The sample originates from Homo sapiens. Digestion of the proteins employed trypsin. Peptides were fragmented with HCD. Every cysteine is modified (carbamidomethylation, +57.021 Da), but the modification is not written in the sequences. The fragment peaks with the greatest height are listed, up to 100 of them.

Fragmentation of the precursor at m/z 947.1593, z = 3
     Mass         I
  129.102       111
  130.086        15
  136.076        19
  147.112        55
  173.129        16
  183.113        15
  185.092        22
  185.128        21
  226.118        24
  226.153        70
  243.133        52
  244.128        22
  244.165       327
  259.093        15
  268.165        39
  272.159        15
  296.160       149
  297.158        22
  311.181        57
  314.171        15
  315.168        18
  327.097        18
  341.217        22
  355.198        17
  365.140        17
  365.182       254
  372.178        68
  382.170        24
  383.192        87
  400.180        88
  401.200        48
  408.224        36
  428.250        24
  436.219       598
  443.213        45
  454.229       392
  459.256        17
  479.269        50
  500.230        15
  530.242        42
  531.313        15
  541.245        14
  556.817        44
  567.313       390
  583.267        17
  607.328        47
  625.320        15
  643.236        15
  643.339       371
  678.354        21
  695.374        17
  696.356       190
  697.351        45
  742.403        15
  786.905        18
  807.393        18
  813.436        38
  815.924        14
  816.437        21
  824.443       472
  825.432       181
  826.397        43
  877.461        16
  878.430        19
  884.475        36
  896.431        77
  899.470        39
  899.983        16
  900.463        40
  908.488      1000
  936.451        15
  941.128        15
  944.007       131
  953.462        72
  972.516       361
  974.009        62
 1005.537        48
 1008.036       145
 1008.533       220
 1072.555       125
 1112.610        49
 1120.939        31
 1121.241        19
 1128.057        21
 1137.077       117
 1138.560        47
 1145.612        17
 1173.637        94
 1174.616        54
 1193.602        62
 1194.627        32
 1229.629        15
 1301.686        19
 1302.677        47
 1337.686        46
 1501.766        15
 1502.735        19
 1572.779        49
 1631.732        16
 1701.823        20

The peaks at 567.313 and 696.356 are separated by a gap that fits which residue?
The spacing of 129.043 matches glutamate (E), whose residue mass is 129.043.

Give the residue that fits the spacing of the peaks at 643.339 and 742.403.
Measured gap 99.064 versus residue mass 99.068: a match to valine (V).

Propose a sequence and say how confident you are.
(-17.03)-QALSALEEAGAPAPGRPSPATAAVPSSQPK - confident, 99%

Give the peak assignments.
129.102 y1-H2O, 130.086 y1-NH3, 147.112 y1, 185.092 internal PS, 185.128 internal AL, 226.118 internal QP, 226.153 y2-H2O, 243.133 internal LE, 244.128 internal ATA, 244.165 y2, 259.093 internal EE, 268.165 a3, 272.159 internal ALS, 296.160 b3, 311.181 internal PGR, 314.171 internal ALE, 315.168 internal ATAA, 355.198 y3-NH3, 365.182 b4-H2O, 372.178 internal LEE, 383.192 b4, 400.180 internal PSSQ, 401.200 internal SALE, 436.219 b5-H2O, 443.213 internal ALEE, 454.229 b5, 459.256 y4, 479.269 internal PAPGR, 567.313 b6, 643.339 y6, 696.356 b7, 742.403 y7, 807.393 b8-H2O, 815.924 y17-NH3^2+, 824.443 y17^2+, 878.430 b9-H2O, 884.475 y9, 896.431 b9, 908.488 y19^2+, 944.007 y20^2+, 953.462 b10, 972.516 y21^2+, 1008.036 y22^2+, 1008.533 y22^2+ iso1, 1072.555 y23^2+, 1137.077 y24^2+

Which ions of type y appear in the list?
y1, y2, y4, y6, y7, y9, y17, y19, y20, y21, y22, y23 and y24.

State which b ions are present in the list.
b3, b4, b5, b6, b7, b9 and b10.

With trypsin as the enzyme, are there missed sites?
No missed sites.